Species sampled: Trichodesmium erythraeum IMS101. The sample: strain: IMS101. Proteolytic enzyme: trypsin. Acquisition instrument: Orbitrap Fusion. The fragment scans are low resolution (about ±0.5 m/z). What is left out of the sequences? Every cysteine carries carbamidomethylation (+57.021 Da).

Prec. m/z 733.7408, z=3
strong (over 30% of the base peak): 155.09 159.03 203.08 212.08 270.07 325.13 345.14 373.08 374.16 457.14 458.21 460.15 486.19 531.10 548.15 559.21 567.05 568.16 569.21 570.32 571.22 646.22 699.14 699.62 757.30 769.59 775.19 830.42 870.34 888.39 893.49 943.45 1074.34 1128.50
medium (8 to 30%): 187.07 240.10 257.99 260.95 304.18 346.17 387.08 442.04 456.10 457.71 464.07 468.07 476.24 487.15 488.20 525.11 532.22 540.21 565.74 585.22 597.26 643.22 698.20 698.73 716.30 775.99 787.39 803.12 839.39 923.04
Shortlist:
1) QEEVVLFSPNLLMLQLPTK (0.98)
Calculated mass: 2198.2021 Da | Precursor error: -0.7 ppm | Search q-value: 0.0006 | From protein: Uncharacterized protein (Tery_3548, Q10YP0) | Taxon: Trichodesmium erythraeum | Order not shown by the fragments: Q1-E2, F7-L11, M13-Q15, P17-K19
Assignments:
y7: 830.42
y3: 345.14
y4: 458.21
b4: 486.19
y8: 943.45
b5: 585.22
b6: 698.20
b3: 387.08
b4-H2O: 468.07
b2: 257.99
b2-H2O: 240.10